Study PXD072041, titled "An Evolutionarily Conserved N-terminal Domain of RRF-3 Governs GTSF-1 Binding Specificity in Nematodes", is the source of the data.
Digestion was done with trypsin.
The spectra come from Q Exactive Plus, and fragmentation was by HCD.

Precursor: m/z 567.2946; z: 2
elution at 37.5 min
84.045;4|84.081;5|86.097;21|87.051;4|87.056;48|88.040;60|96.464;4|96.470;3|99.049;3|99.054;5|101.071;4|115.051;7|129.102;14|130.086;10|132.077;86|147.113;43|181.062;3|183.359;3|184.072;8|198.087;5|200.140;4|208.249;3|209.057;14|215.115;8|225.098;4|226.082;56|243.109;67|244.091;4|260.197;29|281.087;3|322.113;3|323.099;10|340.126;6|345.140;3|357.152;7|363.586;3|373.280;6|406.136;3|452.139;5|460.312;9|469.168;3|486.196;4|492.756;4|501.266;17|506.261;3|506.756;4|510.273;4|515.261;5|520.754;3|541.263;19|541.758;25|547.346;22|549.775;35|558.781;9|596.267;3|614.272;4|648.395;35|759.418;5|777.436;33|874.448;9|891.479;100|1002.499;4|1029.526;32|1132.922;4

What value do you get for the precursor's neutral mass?
Multiplying (m/z − 1.00728) by 2 gives a neutral mass of 1132.575 Da.

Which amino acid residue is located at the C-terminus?
K, that is, lysine.

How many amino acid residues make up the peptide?
10 residues in total.

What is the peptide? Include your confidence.
NQNETSSILK
Confidence: 0.99

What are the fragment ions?
y8 (891.479), b2 (243.109), b2-NH3 (226.082), a1 (87.056), y1 (147.113), y6 (648.395), y7 (777.436), y2 (260.197), y5 (547.346), immonium L/I (86.097), y9-H2O++ (501.266), y1-H2O (129.102), y1-NH3 (130.086), precursor-NH3++ (558.781), y8-NH3 (874.448), y4 (460.312), a2 (215.115), b3 (357.152), b3-NH3 (340.126), y3 (373.280), immonium K-NH3 (84.081), y7-H2O (759.418), b2-H2O (225.098), immonium Q (101.071), b4 (486.196), immonium E-H2O (84.045), y9++ (510.273), b4-NH3 (469.168), NET internal (345.140)

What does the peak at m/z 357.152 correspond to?
m/z 357.152 is assigned as b3, that is, the first 3 residues (NQN), charge 1+.

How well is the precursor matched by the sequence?
The error is +2.0 ppm relative to the theoretical m/z of 567.2935.

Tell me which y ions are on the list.
y1, y2, y3, y4, y5, y6, y7, y8 and y9.